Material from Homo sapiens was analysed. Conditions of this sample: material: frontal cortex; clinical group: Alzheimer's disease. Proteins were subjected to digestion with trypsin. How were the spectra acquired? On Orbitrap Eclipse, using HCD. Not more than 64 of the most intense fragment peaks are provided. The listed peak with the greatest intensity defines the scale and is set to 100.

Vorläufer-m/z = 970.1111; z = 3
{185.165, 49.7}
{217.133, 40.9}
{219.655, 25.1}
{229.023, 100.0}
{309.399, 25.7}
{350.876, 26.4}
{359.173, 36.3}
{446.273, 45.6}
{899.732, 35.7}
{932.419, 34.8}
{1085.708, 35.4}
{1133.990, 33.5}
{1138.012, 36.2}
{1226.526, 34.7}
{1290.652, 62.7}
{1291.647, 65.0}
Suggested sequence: VLPFNAETC[Carbamidomethyl]NATGPDLEFSM[Oxidation]HDGTIR (tentative, 60%); or none of these (tentative, 40%)
Ions assigned:
185.165,a_2
359.173,internal PFN
446.273,y_4
932.419,y_8
1133.990,y_20²⁺
1226.526,y_22²⁺